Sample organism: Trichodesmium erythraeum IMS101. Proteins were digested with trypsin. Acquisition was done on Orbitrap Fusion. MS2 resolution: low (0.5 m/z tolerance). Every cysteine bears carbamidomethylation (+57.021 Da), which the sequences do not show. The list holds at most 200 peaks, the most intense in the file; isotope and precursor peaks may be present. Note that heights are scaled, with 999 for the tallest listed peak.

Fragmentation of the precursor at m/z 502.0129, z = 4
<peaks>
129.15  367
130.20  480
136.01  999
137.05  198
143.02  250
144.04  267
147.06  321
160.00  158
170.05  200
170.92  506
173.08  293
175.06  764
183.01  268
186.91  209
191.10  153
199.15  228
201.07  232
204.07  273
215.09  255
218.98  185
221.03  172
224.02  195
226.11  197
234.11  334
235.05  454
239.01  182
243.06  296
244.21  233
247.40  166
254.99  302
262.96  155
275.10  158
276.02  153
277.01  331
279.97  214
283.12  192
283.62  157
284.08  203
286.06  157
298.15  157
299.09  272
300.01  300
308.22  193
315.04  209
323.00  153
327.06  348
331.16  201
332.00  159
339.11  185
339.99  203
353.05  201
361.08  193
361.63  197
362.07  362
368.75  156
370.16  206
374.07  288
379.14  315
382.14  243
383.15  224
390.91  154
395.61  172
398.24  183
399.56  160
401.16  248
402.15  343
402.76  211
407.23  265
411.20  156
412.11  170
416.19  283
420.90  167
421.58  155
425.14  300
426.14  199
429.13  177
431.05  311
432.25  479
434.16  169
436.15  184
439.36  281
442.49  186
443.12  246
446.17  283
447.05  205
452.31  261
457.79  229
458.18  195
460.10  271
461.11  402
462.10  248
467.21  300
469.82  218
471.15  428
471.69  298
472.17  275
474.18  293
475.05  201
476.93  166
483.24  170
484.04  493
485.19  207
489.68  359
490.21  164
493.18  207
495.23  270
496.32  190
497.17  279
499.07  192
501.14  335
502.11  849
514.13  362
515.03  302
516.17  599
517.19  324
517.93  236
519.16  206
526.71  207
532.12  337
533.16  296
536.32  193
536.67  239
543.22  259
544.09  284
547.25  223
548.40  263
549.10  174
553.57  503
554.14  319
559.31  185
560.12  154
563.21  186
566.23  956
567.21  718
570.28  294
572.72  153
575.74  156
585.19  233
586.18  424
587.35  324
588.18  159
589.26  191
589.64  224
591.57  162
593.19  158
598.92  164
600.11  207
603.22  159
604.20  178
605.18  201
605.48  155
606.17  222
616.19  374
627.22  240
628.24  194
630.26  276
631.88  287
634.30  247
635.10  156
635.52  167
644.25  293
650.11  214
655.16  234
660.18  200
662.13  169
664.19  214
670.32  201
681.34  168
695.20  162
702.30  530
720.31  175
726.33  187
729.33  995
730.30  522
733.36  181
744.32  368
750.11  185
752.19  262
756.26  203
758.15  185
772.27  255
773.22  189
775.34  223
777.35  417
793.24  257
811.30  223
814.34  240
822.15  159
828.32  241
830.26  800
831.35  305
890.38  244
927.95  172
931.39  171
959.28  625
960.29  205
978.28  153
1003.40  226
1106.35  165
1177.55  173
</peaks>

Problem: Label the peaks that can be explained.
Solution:
175.06	y_1 +R
379.14	y_3 +GF
516.17	y_4 +H
644.25	y_5 +Q
773.22	y_6 +E
830.26	y_7 +G
959.28	y_8 +E
1106.35	y_9 +F
553.57	y_9++
589.26	y_10++ +A
720.31	y_12++ +YV
299.09	b_3 +KGL
495.23	b_5 +PV
566.23	b_6 +A
729.33	b_7 +Y
828.32	b_8 +V
681.34	b_13++
756.26	y_6-NH3 or y_13++
136.01	immonium Y
730.30	b_7 isotope
831.35	y_7 isotope
960.29	y_8 isotope

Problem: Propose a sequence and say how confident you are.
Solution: KGLPVAYVAFEGEQHGFR
How sure: 0.99

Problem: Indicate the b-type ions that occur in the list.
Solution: b3, b5, b6, b7, b8 and b13.

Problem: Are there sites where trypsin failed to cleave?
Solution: 1, namely after K1.